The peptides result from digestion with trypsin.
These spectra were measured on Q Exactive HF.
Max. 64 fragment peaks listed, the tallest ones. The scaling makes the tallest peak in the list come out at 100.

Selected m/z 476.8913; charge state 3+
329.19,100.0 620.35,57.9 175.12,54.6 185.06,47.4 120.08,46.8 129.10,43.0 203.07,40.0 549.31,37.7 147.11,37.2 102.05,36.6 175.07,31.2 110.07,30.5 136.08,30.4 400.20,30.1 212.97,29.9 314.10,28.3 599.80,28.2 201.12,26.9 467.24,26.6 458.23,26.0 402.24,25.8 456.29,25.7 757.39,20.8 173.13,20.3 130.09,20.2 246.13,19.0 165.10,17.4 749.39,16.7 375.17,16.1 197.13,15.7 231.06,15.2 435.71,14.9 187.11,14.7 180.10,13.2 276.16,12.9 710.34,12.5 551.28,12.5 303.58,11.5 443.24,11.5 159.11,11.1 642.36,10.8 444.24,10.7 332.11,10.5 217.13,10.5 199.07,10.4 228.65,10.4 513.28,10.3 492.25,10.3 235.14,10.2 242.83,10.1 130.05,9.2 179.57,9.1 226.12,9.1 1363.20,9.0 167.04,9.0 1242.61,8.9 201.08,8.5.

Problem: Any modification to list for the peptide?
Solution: Yes. Modification entry: deamidation on Q10.

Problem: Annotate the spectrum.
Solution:
mz,ion
175.12,y_1 +R
329.19,y_3 +PG
165.10,y_3++
458.23,y_4 +Q[+0.9840]
642.36,y_6 +AL
757.39,y_7 +D
443.24,y_8++ +K
551.28,y_10++ +SE
599.80,y_11++ +P
400.20,y_11+++
231.06,b_2 +DD
203.07,a_2
102.05,immonium E

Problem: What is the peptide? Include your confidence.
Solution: DDPSEKDALQ[+0.9840]PGR
Posterior probability: 99%
Other contenders: none